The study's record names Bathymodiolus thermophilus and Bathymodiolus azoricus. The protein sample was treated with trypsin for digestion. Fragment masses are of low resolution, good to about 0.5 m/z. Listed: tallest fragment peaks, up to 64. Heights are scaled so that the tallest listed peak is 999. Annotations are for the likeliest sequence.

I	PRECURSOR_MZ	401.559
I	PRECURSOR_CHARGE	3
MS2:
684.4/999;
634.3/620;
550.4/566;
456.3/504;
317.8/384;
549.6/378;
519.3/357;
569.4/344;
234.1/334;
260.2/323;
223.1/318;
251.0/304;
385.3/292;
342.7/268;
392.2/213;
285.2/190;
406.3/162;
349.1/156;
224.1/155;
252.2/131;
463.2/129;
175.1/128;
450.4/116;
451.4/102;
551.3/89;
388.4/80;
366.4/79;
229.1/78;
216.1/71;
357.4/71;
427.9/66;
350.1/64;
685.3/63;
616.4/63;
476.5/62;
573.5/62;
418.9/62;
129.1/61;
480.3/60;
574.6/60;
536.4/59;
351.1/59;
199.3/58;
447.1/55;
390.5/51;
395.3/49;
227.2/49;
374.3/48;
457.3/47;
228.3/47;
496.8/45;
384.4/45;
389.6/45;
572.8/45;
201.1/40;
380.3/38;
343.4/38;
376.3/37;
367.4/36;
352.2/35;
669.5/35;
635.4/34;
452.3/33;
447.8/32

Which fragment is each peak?
y2 (234.1); y3 (349.1); y3++ (175.1); y4 (406.3); y5 (519.3); y5++ (260.2); y6 (634.3); y6++ (317.8); y7++ (374.3); b3 (357.4); b4 (456.3); b5 (569.4); b5++ (285.2); b6 (684.4); b6++ (342.7); b8++ (427.9); y1-H2O (129.1); b4 13C (457.3); y6 13C (635.4); b6 13C (685.3)

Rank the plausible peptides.
KVEVLDIGDSK
Match confidence: very strong
Other possibilities: nothing close

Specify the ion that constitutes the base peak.
m/z 684.4 is b6: the first 6 residues (KVEVLD), charge 1+.

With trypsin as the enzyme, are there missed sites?
1 in total, after K1.

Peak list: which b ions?
b3, b4, b5, b6 and b8.

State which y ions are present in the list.
y2, y3, y4, y5, y6 and y7.